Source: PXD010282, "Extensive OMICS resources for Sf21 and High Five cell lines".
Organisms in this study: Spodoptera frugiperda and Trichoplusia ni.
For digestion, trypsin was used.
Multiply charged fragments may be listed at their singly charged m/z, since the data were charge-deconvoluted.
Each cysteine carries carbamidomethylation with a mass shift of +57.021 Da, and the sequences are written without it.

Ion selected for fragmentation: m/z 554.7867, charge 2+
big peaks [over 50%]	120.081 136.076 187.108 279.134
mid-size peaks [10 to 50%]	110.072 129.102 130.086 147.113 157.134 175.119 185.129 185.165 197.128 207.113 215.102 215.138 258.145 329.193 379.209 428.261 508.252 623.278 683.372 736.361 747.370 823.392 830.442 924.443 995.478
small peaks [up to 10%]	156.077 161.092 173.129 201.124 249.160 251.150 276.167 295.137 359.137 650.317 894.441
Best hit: LATSIDEFGR
Match confidence: confident, 99%
Elemental formula: C48H77N13O17
Theoretical neutral mass: 1107.5560 Da
Error: +2.5 ppm
What each peak is:
mz,ion
120.081,imm F
157.134,a2
173.129,int SI-CO
175.119,y1
185.129,b2
201.124,int SI
379.209,y3
508.252,y4
623.278,y5
736.361,y6
823.392,y7
924.443,y8
995.478,y9